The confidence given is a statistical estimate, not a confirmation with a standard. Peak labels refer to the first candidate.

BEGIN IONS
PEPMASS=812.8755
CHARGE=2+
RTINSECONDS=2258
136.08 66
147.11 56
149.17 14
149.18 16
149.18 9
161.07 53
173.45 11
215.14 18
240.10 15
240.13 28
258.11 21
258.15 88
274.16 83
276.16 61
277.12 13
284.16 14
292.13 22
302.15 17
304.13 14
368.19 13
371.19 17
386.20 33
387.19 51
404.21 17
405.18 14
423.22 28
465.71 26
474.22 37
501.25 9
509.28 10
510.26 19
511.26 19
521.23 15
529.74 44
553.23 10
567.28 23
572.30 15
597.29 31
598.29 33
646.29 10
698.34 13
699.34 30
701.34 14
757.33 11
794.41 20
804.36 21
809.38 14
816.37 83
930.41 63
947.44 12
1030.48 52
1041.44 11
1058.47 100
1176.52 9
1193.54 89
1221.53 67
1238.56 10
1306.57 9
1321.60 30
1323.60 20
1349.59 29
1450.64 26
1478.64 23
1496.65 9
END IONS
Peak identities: y1 +K at 147.11, y2 +E at 276.16, y3 +Q at 404.21, y4 +Y at 567.28, y6 +NQ at 809.38, y10 at 1323.60, b2 +[+57.0215]-ML at 302.15, b4 +NR at 572.30, b5 +E at 701.34, b6 +D at 816.37, b7 +N at 930.41, b7^2 at 465.71, b8 +Q at 1058.47, b8^2 at 529.74, b9 +Y at 1221.53, b10 +Q at 1349.59, b11 +E at 1478.64, y2-18 at 258.15, y3-18 at 386.20, y3-17 at 387.19, y10-17 at 1306.57, b8-17 at 1041.44, b8-17^2 at 521.23, a1 at 161.07, a2 at 274.16, a8 at 1030.48, a9 at 1193.54, a10 at 1321.60, a11 at 1450.64, precursor-17^2 at 804.36, QE-18 internal at 240.10, QE internal at 258.11, QY internal at 292.13, immonium Y at 136.08
Possible peptides:
1) [+57.0215]-MLNREDNQYQEK | 0.65

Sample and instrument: Sample organism: Fusobacterium nucleatum subsp. nucleatum ATCC 23726. Recorded for this sample: strain: ATCC 23726; material: cells; genome: NZ_CP028109.1. The digesting enzyme was trypsin. Data were collected with HCD fragmentation on Orbitrap Fusion.